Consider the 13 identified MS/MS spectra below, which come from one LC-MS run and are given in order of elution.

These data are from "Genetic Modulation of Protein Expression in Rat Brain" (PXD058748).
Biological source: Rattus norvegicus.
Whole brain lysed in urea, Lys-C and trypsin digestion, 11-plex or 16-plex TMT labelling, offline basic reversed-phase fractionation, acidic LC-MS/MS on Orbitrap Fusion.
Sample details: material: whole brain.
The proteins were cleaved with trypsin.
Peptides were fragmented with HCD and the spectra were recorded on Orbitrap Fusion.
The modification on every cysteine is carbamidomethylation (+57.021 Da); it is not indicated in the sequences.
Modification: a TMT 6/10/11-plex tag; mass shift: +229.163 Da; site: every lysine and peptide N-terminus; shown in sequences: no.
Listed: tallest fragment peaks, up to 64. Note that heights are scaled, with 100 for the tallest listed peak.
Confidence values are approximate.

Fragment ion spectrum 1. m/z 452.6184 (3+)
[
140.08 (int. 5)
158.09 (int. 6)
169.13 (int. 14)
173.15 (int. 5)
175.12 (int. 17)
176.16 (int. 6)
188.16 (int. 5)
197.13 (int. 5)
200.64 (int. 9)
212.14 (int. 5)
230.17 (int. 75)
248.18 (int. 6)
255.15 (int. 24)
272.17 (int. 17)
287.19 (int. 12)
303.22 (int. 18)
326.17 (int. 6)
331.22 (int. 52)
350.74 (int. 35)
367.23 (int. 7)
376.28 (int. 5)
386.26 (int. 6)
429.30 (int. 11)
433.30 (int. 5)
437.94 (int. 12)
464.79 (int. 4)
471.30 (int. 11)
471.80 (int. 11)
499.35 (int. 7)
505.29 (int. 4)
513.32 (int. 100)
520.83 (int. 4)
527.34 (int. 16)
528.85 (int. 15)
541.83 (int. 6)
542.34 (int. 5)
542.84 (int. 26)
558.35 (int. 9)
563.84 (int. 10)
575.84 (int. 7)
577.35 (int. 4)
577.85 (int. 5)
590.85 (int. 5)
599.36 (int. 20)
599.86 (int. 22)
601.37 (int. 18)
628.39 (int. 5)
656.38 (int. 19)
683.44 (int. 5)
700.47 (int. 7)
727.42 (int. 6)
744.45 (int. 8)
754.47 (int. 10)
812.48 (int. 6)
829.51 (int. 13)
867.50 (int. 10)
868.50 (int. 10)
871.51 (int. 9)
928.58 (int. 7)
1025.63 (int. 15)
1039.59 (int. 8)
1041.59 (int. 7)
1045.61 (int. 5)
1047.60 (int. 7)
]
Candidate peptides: {"TPVEAKPR": "confident, 99%"}
Labelled peaks:
y7(2+) 513.32
tag ion 230.17
b1 331.22
y4(2+) 350.74
b6(2+) 542.84
y2-NH3 255.15
b4 656.38
a1 303.22
y2 272.17
y1 175.12
b3 527.34
y7 1025.63
int PV-CO 169.13
y5 829.51
int AK 429.30
int PVEAK 754.47
int EAK 558.35
y6 928.58
y4 700.47
a3 499.35
int PVE 326.17
b5 727.42
y1-NH3 158.09
y5-NH3 812.48
int PV 197.13
a4 628.39
y4-NH3 683.44
y6(2+) 464.79

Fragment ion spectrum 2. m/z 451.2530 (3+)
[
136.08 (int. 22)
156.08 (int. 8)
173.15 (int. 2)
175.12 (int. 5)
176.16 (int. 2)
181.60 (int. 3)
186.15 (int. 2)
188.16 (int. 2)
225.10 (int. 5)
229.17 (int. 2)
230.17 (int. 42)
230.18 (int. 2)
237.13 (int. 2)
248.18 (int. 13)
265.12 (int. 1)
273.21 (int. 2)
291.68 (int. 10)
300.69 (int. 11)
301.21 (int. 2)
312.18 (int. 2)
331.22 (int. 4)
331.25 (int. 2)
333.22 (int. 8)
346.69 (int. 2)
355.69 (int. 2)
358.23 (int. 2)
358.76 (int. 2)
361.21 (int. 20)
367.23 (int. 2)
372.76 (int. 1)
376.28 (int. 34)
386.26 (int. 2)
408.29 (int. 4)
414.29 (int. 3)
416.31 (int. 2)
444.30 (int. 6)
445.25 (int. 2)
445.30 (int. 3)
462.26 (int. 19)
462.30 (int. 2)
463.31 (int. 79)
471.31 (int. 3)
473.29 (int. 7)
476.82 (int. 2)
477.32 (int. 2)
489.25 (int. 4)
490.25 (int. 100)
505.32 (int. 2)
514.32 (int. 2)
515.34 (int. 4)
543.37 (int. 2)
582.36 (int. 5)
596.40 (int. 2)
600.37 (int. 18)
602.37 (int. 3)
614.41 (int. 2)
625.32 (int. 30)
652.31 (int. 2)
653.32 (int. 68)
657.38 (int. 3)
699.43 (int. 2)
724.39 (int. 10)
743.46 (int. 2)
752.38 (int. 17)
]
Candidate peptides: {"MEYVHSK": "confident, 99%"}
Labelled peaks:
b2 490.25
y2 463.31
b3 653.32
tag ion 230.17
y1 376.28
a3 625.32
immonium Y 136.08
b1 361.21
a2 462.26
y3 600.37
b4 752.38
y3(2+) 300.69
a4 724.39
y3-H2O(2+) 291.68
a1 333.22
y3-H2O 582.36
int HS 225.10
y2-H2O 445.30
precursor-H2O(3+) 445.25
int VH 237.13
y4 699.43

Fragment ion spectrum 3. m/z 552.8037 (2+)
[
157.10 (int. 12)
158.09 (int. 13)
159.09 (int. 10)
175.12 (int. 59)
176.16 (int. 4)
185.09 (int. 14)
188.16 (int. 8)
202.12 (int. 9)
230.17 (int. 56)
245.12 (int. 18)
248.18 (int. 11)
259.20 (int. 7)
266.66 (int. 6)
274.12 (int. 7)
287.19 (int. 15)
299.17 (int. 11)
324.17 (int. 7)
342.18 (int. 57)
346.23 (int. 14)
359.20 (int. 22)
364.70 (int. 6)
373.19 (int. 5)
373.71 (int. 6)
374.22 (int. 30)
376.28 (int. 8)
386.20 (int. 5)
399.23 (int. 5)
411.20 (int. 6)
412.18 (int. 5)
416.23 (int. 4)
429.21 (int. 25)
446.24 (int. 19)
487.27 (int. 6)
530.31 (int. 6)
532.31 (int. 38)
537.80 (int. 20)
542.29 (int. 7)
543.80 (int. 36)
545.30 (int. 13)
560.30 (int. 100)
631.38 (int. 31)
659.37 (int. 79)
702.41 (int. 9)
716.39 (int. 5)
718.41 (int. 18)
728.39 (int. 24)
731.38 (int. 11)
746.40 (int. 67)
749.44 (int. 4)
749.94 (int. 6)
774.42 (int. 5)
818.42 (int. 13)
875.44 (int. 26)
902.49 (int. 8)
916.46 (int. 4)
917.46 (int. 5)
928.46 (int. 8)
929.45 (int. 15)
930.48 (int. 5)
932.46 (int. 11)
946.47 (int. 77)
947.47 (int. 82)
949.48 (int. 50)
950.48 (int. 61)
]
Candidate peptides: {"GSWVSPSR": "confident, 99%"}
Labelled peaks:
b3 560.30
b4 659.37
b5 746.40
y1 175.12
y3-NH3 342.18
tag ion 230.17
a3 532.31
precursor-H2O(2+) 543.80
a4 631.38
b2 374.22
y4-NH3 429.21
b5-H2O 728.39
y3 359.20
y4 446.24
y2-NH3 245.12
a5 718.41
b1 287.19
int SP 185.09
a2 346.23
y1-NH3 158.09
y5 545.30
y7 818.42
int SP-CO 157.10
y6 731.38
immonium W 159.09
a7 902.49
b3-H2O 542.29
a1 259.20
int SW 274.12
b7 930.48
int SWV 373.19

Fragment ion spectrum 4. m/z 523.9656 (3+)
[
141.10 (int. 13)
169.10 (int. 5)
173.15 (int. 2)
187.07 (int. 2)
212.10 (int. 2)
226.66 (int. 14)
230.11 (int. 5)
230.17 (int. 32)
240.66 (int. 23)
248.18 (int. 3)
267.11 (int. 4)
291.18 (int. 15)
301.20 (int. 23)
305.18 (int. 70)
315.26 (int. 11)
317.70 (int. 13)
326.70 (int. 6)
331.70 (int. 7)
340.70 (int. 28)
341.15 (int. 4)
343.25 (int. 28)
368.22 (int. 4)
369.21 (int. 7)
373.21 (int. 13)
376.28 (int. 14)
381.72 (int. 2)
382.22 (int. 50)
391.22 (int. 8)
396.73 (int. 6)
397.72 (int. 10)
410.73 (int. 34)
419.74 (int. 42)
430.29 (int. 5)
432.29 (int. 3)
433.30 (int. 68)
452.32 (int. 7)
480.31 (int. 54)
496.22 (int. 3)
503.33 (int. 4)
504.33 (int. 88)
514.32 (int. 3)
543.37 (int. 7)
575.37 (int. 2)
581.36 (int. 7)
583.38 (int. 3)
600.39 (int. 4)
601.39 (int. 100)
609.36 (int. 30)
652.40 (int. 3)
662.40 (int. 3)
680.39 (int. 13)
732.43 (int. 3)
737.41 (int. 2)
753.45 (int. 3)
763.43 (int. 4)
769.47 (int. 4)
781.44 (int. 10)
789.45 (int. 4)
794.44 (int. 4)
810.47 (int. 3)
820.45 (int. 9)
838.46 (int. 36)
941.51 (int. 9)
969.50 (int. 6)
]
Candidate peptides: {"IHEATGMPAGK": "confident, 99%"}
Labelled peaks:
y4 601.39
y3 504.33
b3(2+) 305.18
y2 433.30
b2 480.31
b5-H2O(2+) 382.22
b6(2+) 419.74
b6 838.46
b6-H2O(2+) 410.73
tag ion 230.17
b3 609.36
b4(2+) 340.70
b1 343.25
y4(2+) 301.20
b2(2+) 240.66
y1 376.28
int PA-CO 141.10
b4 680.39
a1 315.26
b5 781.44
b6-H2O 820.45
a7 941.51
b5(2+) 391.22
a3 581.36
a2 452.32
b4-H2O(2+) 331.70
b7 969.50
int ATG 230.11
int PA 169.10
y6 789.45
b5-H2O 763.43
int HE 267.11
a6 810.47
y4-H2O 583.38
a4 652.40
y5 732.43
a5 753.45
int ATG-H2O 212.10
Likely interfering peptide: SILPEHSAQK [z=3] - b2 430.29, b3 543.37, y3 575.37, y4 662.40, b5 769.47

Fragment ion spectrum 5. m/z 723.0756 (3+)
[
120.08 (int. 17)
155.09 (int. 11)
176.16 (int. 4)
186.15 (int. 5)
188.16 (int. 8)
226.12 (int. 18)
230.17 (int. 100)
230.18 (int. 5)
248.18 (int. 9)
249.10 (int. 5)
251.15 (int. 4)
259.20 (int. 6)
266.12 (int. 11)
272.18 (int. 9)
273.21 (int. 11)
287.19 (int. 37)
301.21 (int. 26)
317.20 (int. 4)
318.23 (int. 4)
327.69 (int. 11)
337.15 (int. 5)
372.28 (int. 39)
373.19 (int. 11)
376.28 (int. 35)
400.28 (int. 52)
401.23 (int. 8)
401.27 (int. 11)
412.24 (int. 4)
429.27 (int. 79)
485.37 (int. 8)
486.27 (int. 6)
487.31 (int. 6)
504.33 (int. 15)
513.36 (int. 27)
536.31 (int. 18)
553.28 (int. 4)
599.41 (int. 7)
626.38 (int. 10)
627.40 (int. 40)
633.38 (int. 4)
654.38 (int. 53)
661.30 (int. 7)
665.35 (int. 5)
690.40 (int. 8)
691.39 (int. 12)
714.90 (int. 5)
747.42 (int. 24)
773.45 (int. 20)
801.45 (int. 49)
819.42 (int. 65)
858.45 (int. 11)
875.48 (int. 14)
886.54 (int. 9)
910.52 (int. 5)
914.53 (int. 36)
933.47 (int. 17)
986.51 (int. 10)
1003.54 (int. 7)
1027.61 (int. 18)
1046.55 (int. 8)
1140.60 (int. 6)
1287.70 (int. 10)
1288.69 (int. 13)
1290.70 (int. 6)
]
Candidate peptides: {"AQPQFLIHQQGGEQK": "confident, 99%"}
Labelled peaks:
tag ion 230.17
b2 429.27
b4 654.38
b5 801.45
b6 914.53
y1 376.28
b1 301.21
y5 747.42
a5 773.45
b7 1027.61
immonium F 120.08
y2 504.33
y6 875.48
a2 401.27
a1 273.21
int PQF 373.19
y6-NH3 858.45
a4 626.38
y7-NH3 986.51
a6 886.54
y4 690.40
y7 1003.54
int PQFL 486.27
y2-NH3 487.31
y8 1140.60
b2-NH3 412.24
y3 633.38

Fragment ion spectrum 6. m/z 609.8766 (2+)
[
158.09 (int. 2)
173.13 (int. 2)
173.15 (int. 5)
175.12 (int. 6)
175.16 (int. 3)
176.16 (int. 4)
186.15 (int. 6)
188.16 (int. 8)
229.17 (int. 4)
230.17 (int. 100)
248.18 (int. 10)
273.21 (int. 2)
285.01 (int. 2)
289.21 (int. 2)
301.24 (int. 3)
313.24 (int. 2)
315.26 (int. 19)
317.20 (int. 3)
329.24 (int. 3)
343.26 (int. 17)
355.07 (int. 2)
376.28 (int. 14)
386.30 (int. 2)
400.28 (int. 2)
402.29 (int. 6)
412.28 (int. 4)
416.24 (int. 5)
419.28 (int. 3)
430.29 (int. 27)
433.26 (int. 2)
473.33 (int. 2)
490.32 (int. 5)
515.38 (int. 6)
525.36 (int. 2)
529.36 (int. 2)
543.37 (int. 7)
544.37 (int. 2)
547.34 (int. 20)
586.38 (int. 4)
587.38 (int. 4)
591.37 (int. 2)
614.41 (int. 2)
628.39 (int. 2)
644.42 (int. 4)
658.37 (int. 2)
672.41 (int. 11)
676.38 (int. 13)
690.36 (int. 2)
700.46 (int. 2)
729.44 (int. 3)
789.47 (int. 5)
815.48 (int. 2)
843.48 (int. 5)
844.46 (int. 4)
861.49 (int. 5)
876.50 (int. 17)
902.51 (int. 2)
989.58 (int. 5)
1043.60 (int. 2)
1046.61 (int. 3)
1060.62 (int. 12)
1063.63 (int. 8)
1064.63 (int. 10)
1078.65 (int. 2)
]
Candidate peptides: {"ISIEGNK": "confident, 99%"}
Labelled peaks:
tag ion 230.17
b2 430.29
y3 547.34
a1 315.26
y6 876.50
b1 343.26
y1 376.28
y4 676.38
b4 672.41
b3 543.37
a3 515.38
a2 402.29
y5 789.47
b6 843.48
y2 490.32
b2-H2O 412.28
a4 644.42
b5 729.44
y4-H2O 658.37
a6 815.48
b3-H2O 525.36

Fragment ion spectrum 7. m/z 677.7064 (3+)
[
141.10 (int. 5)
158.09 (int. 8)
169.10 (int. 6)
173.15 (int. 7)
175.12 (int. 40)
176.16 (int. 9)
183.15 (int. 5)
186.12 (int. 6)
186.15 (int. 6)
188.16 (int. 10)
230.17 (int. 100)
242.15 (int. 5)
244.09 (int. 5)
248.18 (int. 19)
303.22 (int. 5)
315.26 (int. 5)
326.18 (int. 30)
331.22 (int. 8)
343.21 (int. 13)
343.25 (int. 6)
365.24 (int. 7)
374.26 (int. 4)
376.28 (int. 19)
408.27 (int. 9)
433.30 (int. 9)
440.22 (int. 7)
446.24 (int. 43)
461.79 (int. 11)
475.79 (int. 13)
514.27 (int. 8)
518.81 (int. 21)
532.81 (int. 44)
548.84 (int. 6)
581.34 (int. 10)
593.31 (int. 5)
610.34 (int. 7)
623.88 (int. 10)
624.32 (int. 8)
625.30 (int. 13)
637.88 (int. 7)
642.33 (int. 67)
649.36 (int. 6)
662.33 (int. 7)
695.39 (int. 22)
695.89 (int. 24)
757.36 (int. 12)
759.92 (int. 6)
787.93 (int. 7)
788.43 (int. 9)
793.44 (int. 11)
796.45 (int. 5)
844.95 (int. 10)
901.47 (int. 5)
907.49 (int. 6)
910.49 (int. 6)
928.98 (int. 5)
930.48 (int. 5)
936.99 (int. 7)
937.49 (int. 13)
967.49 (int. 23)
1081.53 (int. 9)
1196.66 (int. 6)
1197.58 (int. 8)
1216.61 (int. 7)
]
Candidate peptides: {"TDFKNPIDQGNPAR": "confident, 99%"}
Labelled peaks:
tag ion 230.17
y6 642.33
b5(2+) 532.81
b2 446.24
y1 175.12
y3-NH3 326.18
b8(2+)+i 695.89
y9 967.49
b8(2+) 695.39
y6-NH3 625.30
b4(2+) 475.79
y3 343.21
y7 757.36
y12(2+) 793.44
b11(2+) 844.95
b6(2+) 581.34
b10(2+)+i 788.43
y10 1081.53
y5 514.27
b1 331.22
y1-NH3 158.09
y4-NH3 440.22
b7(2+) 637.88
b10(2+) 787.93
int PA 169.10
b3 593.31
int PA-CO 141.10
int DQ 244.09
a1 303.22

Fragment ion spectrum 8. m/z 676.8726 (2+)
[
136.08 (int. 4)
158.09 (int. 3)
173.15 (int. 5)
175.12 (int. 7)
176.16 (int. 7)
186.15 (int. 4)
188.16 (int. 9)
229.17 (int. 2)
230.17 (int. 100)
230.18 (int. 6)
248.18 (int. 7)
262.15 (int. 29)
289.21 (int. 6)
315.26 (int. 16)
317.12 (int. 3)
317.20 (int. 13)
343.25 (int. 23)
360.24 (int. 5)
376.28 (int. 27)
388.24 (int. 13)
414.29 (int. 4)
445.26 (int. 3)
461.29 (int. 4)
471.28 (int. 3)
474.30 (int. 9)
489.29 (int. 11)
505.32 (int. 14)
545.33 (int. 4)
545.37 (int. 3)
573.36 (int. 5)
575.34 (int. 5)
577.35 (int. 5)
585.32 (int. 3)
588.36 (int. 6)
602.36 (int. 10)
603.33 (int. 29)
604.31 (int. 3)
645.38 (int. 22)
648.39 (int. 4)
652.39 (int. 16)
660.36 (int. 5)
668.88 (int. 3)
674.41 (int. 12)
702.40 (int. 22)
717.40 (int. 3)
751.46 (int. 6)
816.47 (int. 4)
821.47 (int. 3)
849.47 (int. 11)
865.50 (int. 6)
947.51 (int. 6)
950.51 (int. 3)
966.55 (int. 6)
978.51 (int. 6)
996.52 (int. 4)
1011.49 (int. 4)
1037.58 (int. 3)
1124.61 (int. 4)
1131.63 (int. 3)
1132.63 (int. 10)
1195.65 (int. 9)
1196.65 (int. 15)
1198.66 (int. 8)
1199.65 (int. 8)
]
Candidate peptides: {"LAYATINDSR": "confident, 99%"}
Labelled peaks:
tag ion 230.17
y2 262.15
b1 343.25
a1 315.26
y1 175.12
b3 577.35
b2 414.29
immonium Y 136.08
b4 648.39
y1-NH3 158.09

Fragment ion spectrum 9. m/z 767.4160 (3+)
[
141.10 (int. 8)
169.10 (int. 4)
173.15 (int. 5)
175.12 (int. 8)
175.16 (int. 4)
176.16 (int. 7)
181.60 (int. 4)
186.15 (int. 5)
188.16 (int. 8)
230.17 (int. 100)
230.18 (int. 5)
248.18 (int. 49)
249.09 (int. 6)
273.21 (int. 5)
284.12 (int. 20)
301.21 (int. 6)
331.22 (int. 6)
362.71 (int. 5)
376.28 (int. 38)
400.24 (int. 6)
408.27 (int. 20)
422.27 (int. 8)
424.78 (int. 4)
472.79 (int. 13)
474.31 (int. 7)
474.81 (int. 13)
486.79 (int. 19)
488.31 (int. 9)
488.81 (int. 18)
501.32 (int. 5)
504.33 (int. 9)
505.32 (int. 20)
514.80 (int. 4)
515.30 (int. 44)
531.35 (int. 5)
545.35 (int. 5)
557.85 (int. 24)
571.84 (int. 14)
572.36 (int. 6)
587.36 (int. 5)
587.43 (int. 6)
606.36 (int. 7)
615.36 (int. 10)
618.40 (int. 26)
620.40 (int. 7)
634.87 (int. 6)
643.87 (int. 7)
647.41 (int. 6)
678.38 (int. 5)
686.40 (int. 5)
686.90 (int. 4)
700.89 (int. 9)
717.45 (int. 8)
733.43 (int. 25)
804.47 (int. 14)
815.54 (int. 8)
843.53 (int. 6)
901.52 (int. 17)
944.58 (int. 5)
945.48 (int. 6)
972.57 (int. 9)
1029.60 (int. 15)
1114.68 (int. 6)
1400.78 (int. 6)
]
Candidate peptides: {"ASIANSDGPPAGSQTPPFK": "probable, 90%"}
Labelled peaks:
tag ion 230.17
y1 376.28
y4 717.45
y3 620.40
b8 945.48
b4 572.36
b1 301.21
b5 686.40
y11(2+) 678.38
a1 273.21
b3 501.32

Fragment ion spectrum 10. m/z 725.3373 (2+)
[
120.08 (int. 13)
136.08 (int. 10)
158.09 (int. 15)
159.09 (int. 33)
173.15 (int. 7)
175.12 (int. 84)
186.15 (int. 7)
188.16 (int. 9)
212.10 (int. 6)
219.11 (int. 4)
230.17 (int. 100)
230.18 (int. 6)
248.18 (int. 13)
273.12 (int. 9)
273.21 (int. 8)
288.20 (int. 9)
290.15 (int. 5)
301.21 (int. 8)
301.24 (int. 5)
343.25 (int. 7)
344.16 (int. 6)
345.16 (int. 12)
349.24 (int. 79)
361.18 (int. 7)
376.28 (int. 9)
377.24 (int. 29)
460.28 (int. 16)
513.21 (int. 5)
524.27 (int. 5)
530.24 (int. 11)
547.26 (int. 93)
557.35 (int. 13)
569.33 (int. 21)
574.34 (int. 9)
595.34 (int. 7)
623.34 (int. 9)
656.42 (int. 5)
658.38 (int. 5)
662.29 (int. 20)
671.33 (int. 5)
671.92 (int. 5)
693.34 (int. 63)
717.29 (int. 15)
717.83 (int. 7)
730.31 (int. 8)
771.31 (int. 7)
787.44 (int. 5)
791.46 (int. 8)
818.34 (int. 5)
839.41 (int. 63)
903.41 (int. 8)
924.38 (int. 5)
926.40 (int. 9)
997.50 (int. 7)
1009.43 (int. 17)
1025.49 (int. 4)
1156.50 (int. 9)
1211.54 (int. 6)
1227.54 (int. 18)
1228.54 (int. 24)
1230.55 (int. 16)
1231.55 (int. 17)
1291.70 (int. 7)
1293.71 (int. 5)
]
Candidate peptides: {"FM(+15.99)YTDWADR": "confident, 99%"}
Labelled peaks:
tag ion 230.17
y4 547.26
y1 175.12
a1 349.24
precursor-CH4SO(2+) 693.34
b5-CH4SO 839.41
immonium W 159.09
b1 377.24
y5 662.29
y8-CH4SO 1009.43
b2-CH4SO 460.28
y1-NH3 158.09
immonium F 120.08
y4-NH3 530.24
immonium Y 136.08
b3-CH4SO 623.34
y7 926.40
y2-NH3 273.12
b5 903.41
y3 361.18
y3-NH3 344.16
y2 290.15
b2 524.27
b6-CH4SO 1025.49

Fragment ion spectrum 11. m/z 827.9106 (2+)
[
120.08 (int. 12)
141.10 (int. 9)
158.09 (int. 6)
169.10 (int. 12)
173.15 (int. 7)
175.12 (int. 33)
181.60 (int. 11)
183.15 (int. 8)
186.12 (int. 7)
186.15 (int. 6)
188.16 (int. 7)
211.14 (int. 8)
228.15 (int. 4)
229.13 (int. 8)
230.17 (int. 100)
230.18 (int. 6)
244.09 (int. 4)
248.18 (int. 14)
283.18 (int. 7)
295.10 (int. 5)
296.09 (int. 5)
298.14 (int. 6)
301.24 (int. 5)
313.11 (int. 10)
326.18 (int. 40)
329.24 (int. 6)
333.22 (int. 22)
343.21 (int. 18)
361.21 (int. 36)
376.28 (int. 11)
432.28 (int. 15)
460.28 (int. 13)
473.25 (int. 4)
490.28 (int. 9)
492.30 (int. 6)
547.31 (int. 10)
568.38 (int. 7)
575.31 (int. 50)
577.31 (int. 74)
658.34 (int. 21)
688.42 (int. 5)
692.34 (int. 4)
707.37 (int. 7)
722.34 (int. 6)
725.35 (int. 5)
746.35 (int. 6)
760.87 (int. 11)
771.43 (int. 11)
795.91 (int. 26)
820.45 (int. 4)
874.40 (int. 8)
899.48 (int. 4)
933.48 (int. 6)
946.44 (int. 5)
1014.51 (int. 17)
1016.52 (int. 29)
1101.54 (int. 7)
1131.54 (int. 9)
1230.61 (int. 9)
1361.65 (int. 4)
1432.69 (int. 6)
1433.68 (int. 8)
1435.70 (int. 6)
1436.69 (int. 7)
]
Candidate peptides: {"MVDM(+15.99)LQDSFPAR": "confident, 99%"}
Labelled peaks:
tag ion 230.17
y5 577.31
b3 575.31
y3-NH3 326.18
b1 361.21
y1 175.12
y9-CH4SO 1016.52
precursor-CH4SO(2+) 795.91
a1 333.22
b4-CH4SO 658.34
y3 343.21
b7-CH4SO 1014.51
a2 432.28
b2 460.28
immonium F 120.08
int PA 169.10
b5-CH4SO 771.43
a3 547.31
y4 490.28
int PA-CO 141.10
y11-CH4SO 1230.61
y10-CH4SO 1131.54
y2-NH3 229.13
b8-CH4SO 1101.54
y8 933.48
b4 722.34
y1-NH3 158.09
y6 692.34
int QD 244.09
b6-CH4SO 899.48
y4-NH3 473.25

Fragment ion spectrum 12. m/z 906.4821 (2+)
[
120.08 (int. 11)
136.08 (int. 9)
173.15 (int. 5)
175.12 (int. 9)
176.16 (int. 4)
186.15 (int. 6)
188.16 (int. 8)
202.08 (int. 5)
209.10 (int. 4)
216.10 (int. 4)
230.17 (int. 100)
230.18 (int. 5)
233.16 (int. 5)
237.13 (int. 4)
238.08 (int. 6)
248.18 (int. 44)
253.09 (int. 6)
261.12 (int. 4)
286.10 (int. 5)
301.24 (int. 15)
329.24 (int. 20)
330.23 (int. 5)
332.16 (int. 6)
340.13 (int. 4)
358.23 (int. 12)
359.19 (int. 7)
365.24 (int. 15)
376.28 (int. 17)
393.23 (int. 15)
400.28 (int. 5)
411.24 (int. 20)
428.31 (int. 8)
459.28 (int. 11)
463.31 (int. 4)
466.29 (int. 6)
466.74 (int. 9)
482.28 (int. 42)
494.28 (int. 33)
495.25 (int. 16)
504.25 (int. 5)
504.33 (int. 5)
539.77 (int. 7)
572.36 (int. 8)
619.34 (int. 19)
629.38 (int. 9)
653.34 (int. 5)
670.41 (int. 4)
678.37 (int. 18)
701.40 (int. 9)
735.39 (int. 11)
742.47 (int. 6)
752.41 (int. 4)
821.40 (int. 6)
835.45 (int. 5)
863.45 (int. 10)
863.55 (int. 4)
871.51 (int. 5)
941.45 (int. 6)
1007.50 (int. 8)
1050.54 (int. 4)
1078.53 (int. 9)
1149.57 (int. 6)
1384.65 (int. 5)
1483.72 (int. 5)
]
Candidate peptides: {"VVSNLESNSPYAFR": "confident, 99%"}
Labelled peaks:
tag ion 230.17
b1 329.24
a1 301.24
immonium F 120.08
y1 175.12
b4 629.38
immonium Y 136.08
b2 428.31
y8 941.45
b5 742.47
b6 871.51
y12 1384.65
y5 653.34
y13 1483.72

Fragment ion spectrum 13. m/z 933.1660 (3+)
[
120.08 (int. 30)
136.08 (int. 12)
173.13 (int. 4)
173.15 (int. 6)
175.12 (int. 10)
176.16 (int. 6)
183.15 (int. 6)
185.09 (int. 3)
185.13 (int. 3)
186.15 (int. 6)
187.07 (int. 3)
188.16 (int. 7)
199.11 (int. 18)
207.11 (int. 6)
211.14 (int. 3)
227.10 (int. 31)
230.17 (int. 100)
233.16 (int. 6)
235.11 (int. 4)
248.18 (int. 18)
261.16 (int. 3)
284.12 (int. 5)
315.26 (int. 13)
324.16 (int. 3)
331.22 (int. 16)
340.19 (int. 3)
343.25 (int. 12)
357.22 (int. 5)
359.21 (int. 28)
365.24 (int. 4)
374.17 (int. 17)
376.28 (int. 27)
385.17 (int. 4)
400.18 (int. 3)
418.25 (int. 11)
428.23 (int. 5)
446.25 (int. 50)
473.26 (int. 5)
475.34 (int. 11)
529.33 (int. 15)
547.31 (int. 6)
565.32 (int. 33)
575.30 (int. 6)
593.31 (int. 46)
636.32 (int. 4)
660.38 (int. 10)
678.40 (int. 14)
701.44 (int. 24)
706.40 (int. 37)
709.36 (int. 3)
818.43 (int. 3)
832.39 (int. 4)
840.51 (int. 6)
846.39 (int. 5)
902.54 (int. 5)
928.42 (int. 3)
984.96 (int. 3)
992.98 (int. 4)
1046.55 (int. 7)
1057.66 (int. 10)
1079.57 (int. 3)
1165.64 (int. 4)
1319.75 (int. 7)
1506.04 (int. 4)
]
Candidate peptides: {"ESFLPEFINGDFDSIRPEVK": "confident, 99%"}
Labelled peaks:
tag ion 230.17
b2 446.25
b3 593.31
b4 706.40
a3 565.32
int PE 227.10
immonium F 120.08
b1 359.21
y1 376.28
y4 701.44
int PE-CO 199.11
int PEF 374.17
a1 331.22
y7(2+) 529.33
a4 678.40
y2 475.34
a2 418.25
y7 1057.66
y9(2+) 660.38
y16(2+) 1046.55
y9 1319.75
int FL-CO 233.16
int SF-CO 207.11
b3-H2O 575.30
int LP-CO 183.15
y5-NH3 840.51
int SIR 357.22
b2-H2O 428.23
int SF 235.11
int LPE 340.19
int INGD 400.18
int LP 211.14
b7 1079.57
int FL 261.16